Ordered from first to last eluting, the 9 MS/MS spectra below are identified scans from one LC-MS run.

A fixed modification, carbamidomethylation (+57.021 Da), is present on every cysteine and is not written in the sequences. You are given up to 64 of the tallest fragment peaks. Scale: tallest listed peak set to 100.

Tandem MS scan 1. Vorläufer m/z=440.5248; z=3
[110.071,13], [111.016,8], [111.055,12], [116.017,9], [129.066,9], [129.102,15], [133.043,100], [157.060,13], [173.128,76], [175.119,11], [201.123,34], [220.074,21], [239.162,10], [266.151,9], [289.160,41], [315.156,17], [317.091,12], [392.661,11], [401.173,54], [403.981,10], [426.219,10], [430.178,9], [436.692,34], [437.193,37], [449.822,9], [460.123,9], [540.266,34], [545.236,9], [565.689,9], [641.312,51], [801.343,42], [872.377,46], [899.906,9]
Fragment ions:
133.043: a1
173.128: internal SL-CO
401.173: y6^2+
641.312: y5
872.377: y7
801.343: y6
289.160: y2
437.193: y7^2+ isotope
540.266: y4
201.123: internal SL
436.692: y7^2+
220.074: a2
110.071: imm(H)
317.091: b3-H2O
392.661: y6-NH3^2+
175.119: y1
426.219: y3
430.178: b4-H2O
Suggested sequence: CSSLACTNHNR
Probability: 0.99
Modifications: only the fixed ones
Elemental formula: C49H82N20O19S2
Precursor mass error: +1.5 ppm

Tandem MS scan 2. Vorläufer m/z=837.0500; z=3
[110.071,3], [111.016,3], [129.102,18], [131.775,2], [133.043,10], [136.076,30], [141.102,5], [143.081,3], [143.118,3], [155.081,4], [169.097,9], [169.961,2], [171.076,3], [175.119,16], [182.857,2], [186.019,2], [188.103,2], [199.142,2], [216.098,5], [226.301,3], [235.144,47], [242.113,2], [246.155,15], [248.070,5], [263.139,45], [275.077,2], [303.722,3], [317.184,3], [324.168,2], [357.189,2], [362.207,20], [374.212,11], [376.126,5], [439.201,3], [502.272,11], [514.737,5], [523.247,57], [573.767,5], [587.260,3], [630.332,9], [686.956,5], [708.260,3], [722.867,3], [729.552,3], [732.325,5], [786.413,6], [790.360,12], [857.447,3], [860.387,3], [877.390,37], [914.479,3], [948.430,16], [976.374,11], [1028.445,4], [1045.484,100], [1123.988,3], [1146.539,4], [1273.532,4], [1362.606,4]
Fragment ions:
1045.484: y9
523.247: y9^2+
235.144: a2
263.139: b2
877.390: y7
136.076: imm(Y)
362.207: b3
175.119: y1
948.430: y8
246.155: y2
790.360: y6
502.272: y4
374.212: y3
133.043: imm(C(cam))
169.097: internal PA
630.332: y5
786.413: b7
216.098: internal NT
248.070: internal SC
141.102: internal PA-CO
573.767: y10^2+
514.737: y9-NH3^2+
732.325: b14^2+
376.126: internal CNT
1362.606: b13
1028.445: y9-NH3
1146.539: y10
110.071: imm(H)
439.201: y7^2+
914.479: b9
857.447: b8
199.142: internal VV
324.168: internal VSH
357.189: y3-NH3
188.103: internal NT-CO
Suggested sequence: YVVVSHTAGSSCNTPASCQQQAR with an M+1 precursor
Probability: 0.90
Modifications: only the fixed ones
Elemental formula: C101H162N34O37S2
Protein: Peptidoglycan recognition protein 1 (PGLYRP1, O75594)
Location: 56-78
Organism: Homo sapiens

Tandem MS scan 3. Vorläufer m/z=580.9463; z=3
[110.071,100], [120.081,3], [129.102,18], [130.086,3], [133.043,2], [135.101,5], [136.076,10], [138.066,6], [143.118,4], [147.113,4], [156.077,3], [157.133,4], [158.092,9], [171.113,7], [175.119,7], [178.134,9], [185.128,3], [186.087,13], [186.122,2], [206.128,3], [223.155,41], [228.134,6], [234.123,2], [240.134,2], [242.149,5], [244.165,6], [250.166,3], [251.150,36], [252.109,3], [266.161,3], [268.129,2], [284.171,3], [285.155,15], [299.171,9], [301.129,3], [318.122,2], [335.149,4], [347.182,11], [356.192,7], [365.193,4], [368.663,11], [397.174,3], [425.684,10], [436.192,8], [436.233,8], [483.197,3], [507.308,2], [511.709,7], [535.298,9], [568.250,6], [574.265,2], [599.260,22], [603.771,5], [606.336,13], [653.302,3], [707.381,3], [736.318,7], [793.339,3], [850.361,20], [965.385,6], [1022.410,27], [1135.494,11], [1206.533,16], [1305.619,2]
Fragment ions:
110.071: imm(H)
223.155: a2
251.150: b2
1022.410: y9
599.260: y4
850.361: y7
1206.533: y11
285.155: internal NAV
186.087: internal NA
606.336: b6
368.663: y5^2+
347.182: b3-H2O
1135.494: y10
425.684: y7^2+
136.076: imm(Y)
158.092: y1-NH3
535.298: b5
299.171: internal LNA
436.233: b4
436.192: y3
175.119: y1
356.192: internal NAVA
511.709: y9^2+
171.113: internal AV
736.318: y5
965.385: y8
228.134: internal LN
568.250: y10^2+
242.149: internal AVA
603.771: y11^2+
365.193: b3
143.118: internal AV-CO
335.149: y2
157.133: internal AL-CO
252.109: internal GGH
301.129: internal HY
793.339: y6
397.174: y6^2+
483.197: y8^2+
653.302: y12^2+
185.128: internal AL
318.122: y2-NH3
133.043: imm(C(cam))
Suggested sequence: HLNAVALGDGGHYTCR
Probability: 0.99
Modifications: only the fixed ones
Elemental formula: C73H113N25O23S
Precursor mass error: +0.5 ppm
Protein: Alpha-1B-glycoprotein (A1BG, P04217)
Location: 265-280
Organism: Homo sapiens

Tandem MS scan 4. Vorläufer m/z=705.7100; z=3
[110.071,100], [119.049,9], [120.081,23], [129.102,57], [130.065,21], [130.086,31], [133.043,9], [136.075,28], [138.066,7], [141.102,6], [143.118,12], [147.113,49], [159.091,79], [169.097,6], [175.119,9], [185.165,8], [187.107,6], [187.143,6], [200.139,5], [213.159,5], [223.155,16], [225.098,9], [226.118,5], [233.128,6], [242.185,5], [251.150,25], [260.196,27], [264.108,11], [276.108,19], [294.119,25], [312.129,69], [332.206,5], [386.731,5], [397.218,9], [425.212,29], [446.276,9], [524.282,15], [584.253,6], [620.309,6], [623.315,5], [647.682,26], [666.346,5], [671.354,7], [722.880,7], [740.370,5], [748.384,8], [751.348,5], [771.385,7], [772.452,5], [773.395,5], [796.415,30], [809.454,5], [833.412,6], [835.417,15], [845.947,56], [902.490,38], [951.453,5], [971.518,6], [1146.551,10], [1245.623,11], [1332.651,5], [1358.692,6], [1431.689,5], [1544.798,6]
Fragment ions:
110.071: imm(H)
159.091: imm(W)
312.129: b3
129.102: y1-H2O
845.947: y13^2+
147.113: y1
902.490: y14^2+
130.086: y1-NH3
796.415: y12^2+
425.212: b4
260.196: y2
647.682: y15^3+
251.150: internal HL
294.119: b3-H2O
120.081: imm(F)
223.155: internal HL-CO
524.282: b5
835.417: b14^2+
225.098: internal SH
397.218: a4
446.276: y3
185.165: internal LV-CO
722.880: y11^2+
671.354: b6
771.385: b13^2+
213.159: internal LV
242.185: y2-H2O
Suggested sequence: SSHLVFINTREEQQWIK
Probability: 0.90
Modifications: none
Elemental formula: C95H147N27O28
Precursor mass error: +8.2 ppm
Protein: Collectin-12 (COLEC12, Q5KU26)
Location: 639-655
Organism: Homo sapiens

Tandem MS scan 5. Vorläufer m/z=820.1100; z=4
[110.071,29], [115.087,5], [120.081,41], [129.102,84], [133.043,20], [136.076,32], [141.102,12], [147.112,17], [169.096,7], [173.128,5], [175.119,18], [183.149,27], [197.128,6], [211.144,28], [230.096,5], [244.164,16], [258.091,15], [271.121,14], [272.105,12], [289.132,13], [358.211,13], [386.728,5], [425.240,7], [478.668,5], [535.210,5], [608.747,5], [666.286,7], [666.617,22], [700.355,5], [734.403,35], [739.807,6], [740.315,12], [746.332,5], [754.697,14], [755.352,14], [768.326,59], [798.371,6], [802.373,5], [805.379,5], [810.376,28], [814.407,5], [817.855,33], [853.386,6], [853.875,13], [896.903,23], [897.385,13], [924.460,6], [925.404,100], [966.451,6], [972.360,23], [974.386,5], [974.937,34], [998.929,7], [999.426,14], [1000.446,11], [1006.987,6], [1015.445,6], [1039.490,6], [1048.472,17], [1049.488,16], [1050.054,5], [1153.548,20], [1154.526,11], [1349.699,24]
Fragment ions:
925.404: y17^2+
768.326: y13^2+
120.081: imm(F)
974.937: y18^2+
817.855: y14^2+
110.071: imm(H)
972.360: b8
896.903: y16^2+
133.043: imm(C(cam))
1153.548: y21^2+
175.119: y1
1048.472: y19^2+
999.426: y26^3+
358.211: internal PLF
853.386: y15^2+
739.807: y12^2+
535.210: b9^2+
Suggested sequence: GSHCEQCLPLFVGSAVGGGTCRPCHAFCR
Probability: 0.90
Modifications: only the fixed ones
Elemental formula: C135H209N45O41S5
Precursor mass error: -4.5 ppm
Protein: Multiple epidermal growth factor-like domains protein 8 (MEGF8, Q7Z7M0)
Location: 2279-2307
Organism: Homo sapiens

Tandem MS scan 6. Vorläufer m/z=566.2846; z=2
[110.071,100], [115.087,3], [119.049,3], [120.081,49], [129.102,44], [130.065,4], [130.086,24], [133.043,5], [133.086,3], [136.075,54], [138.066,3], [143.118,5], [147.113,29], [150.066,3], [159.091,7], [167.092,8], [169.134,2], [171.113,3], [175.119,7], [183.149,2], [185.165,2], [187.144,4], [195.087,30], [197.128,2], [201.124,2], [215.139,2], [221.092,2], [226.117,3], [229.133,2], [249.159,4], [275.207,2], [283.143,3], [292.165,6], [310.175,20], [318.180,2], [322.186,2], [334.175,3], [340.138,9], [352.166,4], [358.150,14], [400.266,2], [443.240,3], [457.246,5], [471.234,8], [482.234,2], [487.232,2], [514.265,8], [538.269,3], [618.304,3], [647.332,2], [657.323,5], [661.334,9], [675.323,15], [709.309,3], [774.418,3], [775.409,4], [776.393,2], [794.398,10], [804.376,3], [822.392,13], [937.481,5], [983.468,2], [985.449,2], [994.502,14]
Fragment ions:
110.071: imm(H)
136.075: imm(Y)
120.081: imm(F)
129.102: y1-H2O
195.087: b2
147.113: y1
130.086: y1-NH3
310.175: y2
675.323: b6
994.502: y8
358.150: b3
822.392: b7
794.398: a7
340.138: b3-H2O
661.334: y5
471.234: b4
167.092: a2
514.265: y4
292.165: y2-H2O
937.481: y7
457.246: y3
352.166: internal FGF
443.240: a4
774.418: y6
804.376: b7-H2O
334.175: internal GYI
618.304: b5
647.332: a6
221.092: internal GY
318.180: internal IFG
985.449: b8
Suggested sequence: HGYIFGFYK
Probability: 0.99
Modifications: none
Elemental formula: C58H74N12O12
Precursor mass error: -0.2 ppm
Protein: Beta-hexosaminidase subunit beta (HEXB, P07686)
Location: 102-110
Organism: Homo sapiens

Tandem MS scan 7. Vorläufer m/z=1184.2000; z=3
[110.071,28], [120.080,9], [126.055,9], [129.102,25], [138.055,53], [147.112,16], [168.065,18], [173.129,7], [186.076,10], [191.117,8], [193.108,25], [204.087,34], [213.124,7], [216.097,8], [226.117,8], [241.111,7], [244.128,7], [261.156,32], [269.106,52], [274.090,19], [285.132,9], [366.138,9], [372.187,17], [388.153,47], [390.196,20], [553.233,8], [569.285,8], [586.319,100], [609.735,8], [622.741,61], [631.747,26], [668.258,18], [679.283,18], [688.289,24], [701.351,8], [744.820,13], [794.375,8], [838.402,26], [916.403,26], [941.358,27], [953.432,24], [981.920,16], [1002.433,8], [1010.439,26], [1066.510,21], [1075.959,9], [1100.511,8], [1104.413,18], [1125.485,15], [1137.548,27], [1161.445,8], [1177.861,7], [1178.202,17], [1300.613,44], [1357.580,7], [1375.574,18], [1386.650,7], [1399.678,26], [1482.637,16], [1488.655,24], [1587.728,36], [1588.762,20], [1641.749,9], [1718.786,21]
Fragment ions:
586.319: y5
622.741: b11-H2O^2+
269.106: b2
388.153: b3-H2O
1300.613: y11
1587.728: y14
261.156: y2
110.071: imm(H)
1137.548: y10
941.358: b8
631.747: b11^2+
1010.439: b18^2+
916.403: b16^2+
838.402: y7
1399.678: y12
129.102: y1-H2O
1488.655: b13
953.432: y8
688.289: b12^2+
1718.786: y15
1066.510: y9
390.196: y3
668.258: b5
1104.413: b9
1375.574: b12
679.283: b12-H2O^2+
1178.202: prec-NH3^3+
372.187: y3-H2O
1482.637: b26^2+
981.920: b17^2+
147.112: y1
1125.485: b20^2+
744.820: b13^2+
1075.959: b19^2+
285.132: internal HF
120.080: imm(F)
701.351: y6
553.233: b4
569.285: y10^2+
794.375: y14^2+
216.097: internal SQ
1161.445: b10
241.111: a2
1357.580: b12-H2O
1177.861: prec-H2O^3+
244.128: y2-NH3
Suggested sequence: HMHFDGTDYGTLLSQQMGMVYALDHDPVENK with an M+1 precursor
Probability: 0.90
Modifications: none
Elemental formula: C154H229N41O50S3
Protein: Pro-epidermal growth factor (EGF, P01133)
Location: 495-525
Organism: Homo sapiens

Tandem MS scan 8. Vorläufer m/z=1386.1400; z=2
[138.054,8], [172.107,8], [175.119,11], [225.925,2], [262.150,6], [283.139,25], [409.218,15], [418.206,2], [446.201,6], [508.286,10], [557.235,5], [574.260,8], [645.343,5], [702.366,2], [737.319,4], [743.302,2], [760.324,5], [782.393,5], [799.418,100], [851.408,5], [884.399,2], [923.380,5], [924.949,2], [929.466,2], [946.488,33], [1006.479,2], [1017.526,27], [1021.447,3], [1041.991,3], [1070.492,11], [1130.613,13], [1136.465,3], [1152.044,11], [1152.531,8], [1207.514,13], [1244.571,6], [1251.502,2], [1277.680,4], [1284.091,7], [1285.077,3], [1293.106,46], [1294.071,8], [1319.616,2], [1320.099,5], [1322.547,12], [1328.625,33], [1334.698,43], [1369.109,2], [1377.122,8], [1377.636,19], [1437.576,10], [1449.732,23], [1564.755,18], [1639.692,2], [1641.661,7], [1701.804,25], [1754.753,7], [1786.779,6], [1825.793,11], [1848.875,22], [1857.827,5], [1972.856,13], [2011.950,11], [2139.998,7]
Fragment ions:
799.418: y7
1293.106: y23^2+
1334.698: y12
946.488: y8
1328.625: y24^2+
1017.526: y9
283.139: internal PGQ
1701.804: y15
1449.732: y13
1848.875: y16
1377.636: prec-NH3^2+
1564.755: y14
409.218: y3
1972.856: b18
1130.613: y10
1207.514: b11
1322.547: b12
175.119: y1
1070.492: y19^2+
2011.950: y17
1825.793: b17
1152.044: y20^2+
508.286: y4
1437.576: b13
1377.122: prec-H2O^2+
574.260: internal PGQYGA
1754.753: b16
2139.998: y19
1641.661: b15
1284.091: y23-H2O^2+
262.150: y2
446.201: internal PGQY
1244.571: y22^2+
923.380: b9
851.408: y15^2+
645.343: y5
782.393: y7-NH3
1320.099: y24-NH3^2+
760.324: b8
1277.680: y11
1041.991: y18^2+
702.366: y6
929.466: y8-NH3
924.949: y16^2+
743.302: b8-NH3
1319.616: y24-H2O^2+
1006.479: y17^2+
Suggested sequence: DAPGQYGAYFHDDGFLAFPGHVFSR
Probability: 0.99
Modifications: none
Elemental formula: C130H171N33O36
Precursor mass error: +3.2 ppm
Protein: Basement membrane-specific heparan sulfate proteoglycan core protein (HSPG2, P98160)
Location: 4197-4221
Organism: Homo sapiens

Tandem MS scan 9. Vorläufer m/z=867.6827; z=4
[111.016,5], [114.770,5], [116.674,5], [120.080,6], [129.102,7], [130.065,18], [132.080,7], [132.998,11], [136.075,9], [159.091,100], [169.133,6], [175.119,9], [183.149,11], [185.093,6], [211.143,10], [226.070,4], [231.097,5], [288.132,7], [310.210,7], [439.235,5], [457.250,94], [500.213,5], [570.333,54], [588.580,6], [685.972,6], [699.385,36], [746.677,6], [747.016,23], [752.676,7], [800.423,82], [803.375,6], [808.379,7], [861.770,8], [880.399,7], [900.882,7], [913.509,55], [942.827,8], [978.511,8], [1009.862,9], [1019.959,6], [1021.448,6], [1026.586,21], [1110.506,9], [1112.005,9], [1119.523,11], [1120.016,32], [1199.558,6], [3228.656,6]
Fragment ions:
159.091: imm(W)
457.250: y5
800.423: y8
913.509: y9
570.333: y6
699.385: y7
1120.016: b19-NH3^2+
1026.586: y10
1119.523: b19-H2O^2+
183.149: internal PI-CO
211.143: internal PI
175.119: y1
310.210: internal PIV
288.132: internal TW
752.676: b19^3+
1019.959: b17-NH3^2+
685.972: b17^3+
231.097: internal TE
Suggested sequence: QM[+15.9949]DCNWELHKEVGTTPIVTWLLTEIPAGGR
Probability: 0.90
Modifications: oxidation on M2
Elemental formula: C153H239N41O47S2
Precursor mass error: +0.1 ppm
Protein: Xaa-Pro aminopeptidase 2 (XPNPEP2, O43895)
Location: 124-153
Organism: Homo sapiens

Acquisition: Sample from Homo sapiens. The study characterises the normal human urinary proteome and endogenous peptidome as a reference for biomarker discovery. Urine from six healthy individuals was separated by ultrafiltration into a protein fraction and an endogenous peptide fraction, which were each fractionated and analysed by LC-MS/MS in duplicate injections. The sample: material: urine; clinical group: healthy; extract: protein fraction (ultrafiltration retentate, digested); fraction: fraction 7-9; method: LC-MS/MS, Q Exactive. Frag. method: HCD.